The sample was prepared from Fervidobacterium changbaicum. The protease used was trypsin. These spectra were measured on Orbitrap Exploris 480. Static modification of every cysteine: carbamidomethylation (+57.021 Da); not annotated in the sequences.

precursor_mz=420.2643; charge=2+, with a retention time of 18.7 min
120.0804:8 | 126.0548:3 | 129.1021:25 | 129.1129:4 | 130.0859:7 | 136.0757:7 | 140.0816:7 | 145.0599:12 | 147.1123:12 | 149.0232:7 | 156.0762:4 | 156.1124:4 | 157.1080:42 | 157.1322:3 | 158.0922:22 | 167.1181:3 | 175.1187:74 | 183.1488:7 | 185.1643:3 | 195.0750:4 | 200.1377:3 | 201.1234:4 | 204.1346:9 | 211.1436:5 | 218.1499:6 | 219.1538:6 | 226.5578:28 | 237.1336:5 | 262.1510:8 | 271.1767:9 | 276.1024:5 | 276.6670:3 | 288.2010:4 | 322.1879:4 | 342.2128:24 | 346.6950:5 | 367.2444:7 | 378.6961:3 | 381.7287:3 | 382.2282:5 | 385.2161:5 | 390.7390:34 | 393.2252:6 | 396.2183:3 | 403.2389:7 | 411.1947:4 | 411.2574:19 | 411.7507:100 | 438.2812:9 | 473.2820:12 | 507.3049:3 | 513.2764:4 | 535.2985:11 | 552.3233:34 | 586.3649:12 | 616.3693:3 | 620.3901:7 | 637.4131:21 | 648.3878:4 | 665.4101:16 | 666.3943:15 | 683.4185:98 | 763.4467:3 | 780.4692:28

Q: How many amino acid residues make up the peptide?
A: Number of residues: 7.

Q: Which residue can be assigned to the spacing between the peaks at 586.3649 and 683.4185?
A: With a residue mass of 97.0528, proline (P) matches the gap of 97.0536.

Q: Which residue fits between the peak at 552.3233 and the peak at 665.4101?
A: The peaks are 113.0868 apart, matching leucine or isoleucine (L/I) with residue mass 113.0841.

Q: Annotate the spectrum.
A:
175.1187  y1 +R
288.2010  y2 +L
473.2820  y4 +AN
586.3649  y5 +L
683.4185  y6 +P
342.2128  y6^2
367.2444  b3 +RPL
438.2812  b4 +A
552.3233  b5 +N
276.6670  b5^2
665.4101  b6 +L
157.1080  y1-H2O
158.0922  y1-NH3
271.1767  y2-NH3
385.2161  y3-NH3
666.3943  y6-NH3
237.1336  b2-NH3
535.2985  b5-NH3
648.3878  b6-NH3
129.1129  a1
637.4131  a6
411.2574  parent-H2O^2
411.7507  parent-NH3^2
183.1488  internal PL-CO
211.1436  internal PL

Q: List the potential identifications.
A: RPLANLR (confidence 0.99)